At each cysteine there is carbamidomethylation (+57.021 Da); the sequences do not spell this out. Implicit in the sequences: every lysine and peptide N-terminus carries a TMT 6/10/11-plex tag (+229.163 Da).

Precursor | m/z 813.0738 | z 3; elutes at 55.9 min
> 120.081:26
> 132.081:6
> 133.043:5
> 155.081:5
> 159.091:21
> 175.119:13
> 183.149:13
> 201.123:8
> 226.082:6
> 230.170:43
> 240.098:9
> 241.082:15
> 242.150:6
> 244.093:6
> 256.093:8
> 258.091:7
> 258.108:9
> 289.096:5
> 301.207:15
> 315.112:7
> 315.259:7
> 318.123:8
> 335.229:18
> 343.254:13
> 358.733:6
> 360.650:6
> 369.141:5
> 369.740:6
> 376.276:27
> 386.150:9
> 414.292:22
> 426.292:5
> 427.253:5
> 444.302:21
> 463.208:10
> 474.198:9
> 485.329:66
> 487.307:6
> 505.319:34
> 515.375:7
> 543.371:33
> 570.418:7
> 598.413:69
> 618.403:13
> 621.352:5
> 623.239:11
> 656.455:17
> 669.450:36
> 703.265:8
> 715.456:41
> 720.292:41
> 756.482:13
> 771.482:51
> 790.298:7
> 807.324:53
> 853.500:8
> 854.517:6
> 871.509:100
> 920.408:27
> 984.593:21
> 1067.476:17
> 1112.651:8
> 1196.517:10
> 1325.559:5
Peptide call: AIAIASDLQEEFISPCGACR
Assignment confidence: almost certain
Mods: only the fixed ones
Calculated mass: 2436.1980 Da
Intensity explained: 63%
Bonds covered: 17 of 19
Source protein: Cytidine deaminase (Cda, A6ITH4)
Protein's organism: Rattus norvegicus
Explained peaks:
> 120.081:26 "imm. F"
> 132.081:6 "n/a"
> 133.043:5 "imm. C(cam)"
> 155.081:5 "n/a"
> 159.091:21 "n/a"
> 175.119:13 "y1"
> 183.149:13 "n/a"
> 201.123:8 "int(IS)"
> 226.082:6 "n/a"
> 230.170:43 "whole tag"
> 240.098:9 "int(QE-18)"
> 241.082:15 "n/a"
> 242.150:6 "int(LQ)"
> 244.093:6 "n/a"
> 256.093:8 "n/a"
> 258.091:7 "int(PC)"
> 258.108:9 "int(QE)"
> 289.096:5 "int(CGA)"
> 301.207:15 "b1"
> 315.112:7 "int(PCG)"
> 315.259:7 "n/a"
> 318.123:8 "y2-17"
> 335.229:18 "n/a"
> 343.254:13 "n/a"
> 358.733:6 "n/a"
> 360.650:6 "y6^2"
> 369.141:5 "n/a"
> 369.740:6 "n/a"
> 376.276:27 "n/a"
> 386.150:9 "int(PCGA)"
> 414.292:22 "b2"
> 426.292:5 "n/a"
> 427.253:5 "n/a"
> 444.302:21 "n/a"
> 463.208:10 "y4"
> 474.198:9 "n/a"
> 485.329:66 "b3"
> 487.307:6 "n/a"
> 505.319:34 "n/a"
> 515.375:7 "n/a"
> 543.371:33 "n/a"
> 570.418:7 "a4"
> 598.413:69 "b4"
> 618.403:13 "n/a"
> 621.352:5 "n/a"
> 623.239:11 "y5"
> 656.455:17 "n/a"
> 669.450:36 "b5"
> 703.265:8 "y6-17"
> 715.456:41 "n/a"
> 720.292:41 "y6"
> 756.482:13 "b6"
> 771.482:51 "n/a"
> 790.298:7 "y7-17"
> 807.324:53 "y7"
> 853.500:8 "b7-18"
> 854.517:6 "n/a"
> 871.509:100 "b7"
> 920.408:27 "y8"
> 984.593:21 "b8"
> 1067.476:17 "y9"
> 1112.651:8 "b9"
> 1196.517:10 "y10"
> 1325.559:5 "y11"

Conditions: Taxonomy: Rattus norvegicus. Experimental condition: material: whole brain. Enzyme: trypsin. Spectra were recorded on Orbitrap Fusion using HCD fragmentation.